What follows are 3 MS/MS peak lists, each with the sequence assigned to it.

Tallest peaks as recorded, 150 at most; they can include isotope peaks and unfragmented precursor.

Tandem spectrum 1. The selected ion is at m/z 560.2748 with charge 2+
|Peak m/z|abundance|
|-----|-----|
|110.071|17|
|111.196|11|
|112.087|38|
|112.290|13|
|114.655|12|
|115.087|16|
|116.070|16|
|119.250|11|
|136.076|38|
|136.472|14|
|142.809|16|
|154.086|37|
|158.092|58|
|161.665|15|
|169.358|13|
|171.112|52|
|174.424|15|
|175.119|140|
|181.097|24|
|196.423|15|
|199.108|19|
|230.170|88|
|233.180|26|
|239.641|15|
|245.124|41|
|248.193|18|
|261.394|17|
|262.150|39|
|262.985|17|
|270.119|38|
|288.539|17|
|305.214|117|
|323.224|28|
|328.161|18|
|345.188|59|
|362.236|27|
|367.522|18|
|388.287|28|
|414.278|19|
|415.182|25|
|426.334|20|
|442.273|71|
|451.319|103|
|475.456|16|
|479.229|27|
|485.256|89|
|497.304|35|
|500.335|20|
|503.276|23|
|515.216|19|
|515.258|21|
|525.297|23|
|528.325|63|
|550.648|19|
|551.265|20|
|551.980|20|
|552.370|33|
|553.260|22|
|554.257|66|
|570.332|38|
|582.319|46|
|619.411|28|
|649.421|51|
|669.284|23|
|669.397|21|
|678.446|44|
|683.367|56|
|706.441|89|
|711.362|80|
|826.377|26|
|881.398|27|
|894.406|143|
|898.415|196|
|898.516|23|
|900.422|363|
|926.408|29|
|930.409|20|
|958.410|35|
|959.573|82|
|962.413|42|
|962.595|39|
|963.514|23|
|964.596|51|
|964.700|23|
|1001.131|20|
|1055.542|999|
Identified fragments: 112.087 (R-NH3 immonium), 136.076 (Y immonium), 158.092 (y1-NH3), 175.119 (y1), 245.124 (y2-NH3), 262.150 (y2), 305.214 (intact tag), 345.188 (y3-CH4SO), 362.236 (b1), 497.304 (a2), 525.297 (b2), 551.265 (p-H2O++), 582.319 (b3), 683.367 (a4), 711.362 (b4)
Proposed peptide: (tmtpro)-GYGEM(ox)SR (90%)
Calculated monoisotopic mass: 1118.5351 Da

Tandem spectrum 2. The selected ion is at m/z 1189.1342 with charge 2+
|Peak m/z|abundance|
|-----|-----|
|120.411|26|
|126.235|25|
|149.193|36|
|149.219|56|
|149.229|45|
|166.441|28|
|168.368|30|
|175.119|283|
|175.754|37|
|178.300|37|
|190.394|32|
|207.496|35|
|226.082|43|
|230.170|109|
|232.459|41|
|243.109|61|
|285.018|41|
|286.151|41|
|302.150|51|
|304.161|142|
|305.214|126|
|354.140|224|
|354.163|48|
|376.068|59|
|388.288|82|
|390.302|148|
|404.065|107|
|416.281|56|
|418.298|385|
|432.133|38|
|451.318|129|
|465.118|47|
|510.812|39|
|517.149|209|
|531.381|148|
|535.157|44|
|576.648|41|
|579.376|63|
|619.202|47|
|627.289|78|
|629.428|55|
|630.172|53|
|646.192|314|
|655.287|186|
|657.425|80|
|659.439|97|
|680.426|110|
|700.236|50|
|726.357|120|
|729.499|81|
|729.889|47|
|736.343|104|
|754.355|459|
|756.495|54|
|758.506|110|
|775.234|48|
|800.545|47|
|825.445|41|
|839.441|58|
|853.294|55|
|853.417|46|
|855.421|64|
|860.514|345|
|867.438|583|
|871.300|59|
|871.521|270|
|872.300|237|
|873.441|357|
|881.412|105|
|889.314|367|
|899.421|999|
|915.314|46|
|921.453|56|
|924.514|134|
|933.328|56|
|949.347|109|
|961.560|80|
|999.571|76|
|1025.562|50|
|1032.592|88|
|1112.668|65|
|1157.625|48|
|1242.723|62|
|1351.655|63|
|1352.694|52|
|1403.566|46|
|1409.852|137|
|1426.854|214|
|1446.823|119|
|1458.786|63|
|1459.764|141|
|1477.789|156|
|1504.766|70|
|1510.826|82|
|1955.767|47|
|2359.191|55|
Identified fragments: 305.214 (intact tag), 451.318 (y1), 579.376 (y2), 627.289 (a3), 655.287 (b3), 680.426 (y3), 726.357 (a4), 736.343 (b4-H2O), 754.355 (b4), 839.441 (a5), 860.514 (y5-CH4SO), 867.438 (b5), 924.514 (y5), 961.560 (y6-CH4SO), 1025.562 (y6), 1352.694 (b10), 1446.823 (y11-CH4SO), 1510.826 (y11)
Proposed peptide: [+304.2071]-C[+45.9877]NSVLPGFIATPM[+15.9949]TQK[+304.2071] (90%)

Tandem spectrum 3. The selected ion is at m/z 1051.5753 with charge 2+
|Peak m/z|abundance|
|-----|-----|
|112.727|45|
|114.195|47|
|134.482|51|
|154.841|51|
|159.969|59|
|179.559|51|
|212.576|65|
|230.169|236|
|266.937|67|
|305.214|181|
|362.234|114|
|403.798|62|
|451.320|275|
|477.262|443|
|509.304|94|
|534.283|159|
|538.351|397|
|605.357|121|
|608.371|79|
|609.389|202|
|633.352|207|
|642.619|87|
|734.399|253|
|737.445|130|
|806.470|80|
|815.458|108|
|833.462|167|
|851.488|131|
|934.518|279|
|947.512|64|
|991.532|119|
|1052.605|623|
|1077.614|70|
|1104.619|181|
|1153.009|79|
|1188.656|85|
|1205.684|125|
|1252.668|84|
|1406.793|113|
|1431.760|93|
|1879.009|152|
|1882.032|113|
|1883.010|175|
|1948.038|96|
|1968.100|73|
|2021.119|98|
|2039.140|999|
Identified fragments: 305.214 (intact tag), 362.234 (b1), 451.320 (y1), 477.262 (b2), 534.283 (b3), 538.351 (y2), 605.357 (a4), 609.389 (y3), 633.352 (b4), 734.399 (b5), 737.445 (y4), 815.458 (b6-H2O), 833.462 (b6), 851.488 (y5), 934.518 (b7), 991.532 (b8), 1104.619 (b9), 1205.684 (y9-CH4SO)
Proposed peptide: (tmtpro)-GDGVTVTGLM(ox)NQASK(tmtpro) (99%)
Calculated monoisotopic mass: 2101.1334 Da

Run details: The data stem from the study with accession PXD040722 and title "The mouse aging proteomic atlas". Material from Mus musculus was analysed. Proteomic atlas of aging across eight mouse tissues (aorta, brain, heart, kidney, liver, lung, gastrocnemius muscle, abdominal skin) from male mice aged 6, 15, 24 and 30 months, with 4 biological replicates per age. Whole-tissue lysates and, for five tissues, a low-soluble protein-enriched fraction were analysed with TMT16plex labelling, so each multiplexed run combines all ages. Proteins were digested with trypsin. For these measurements the instrument was Orbitrap Fusion Lumos.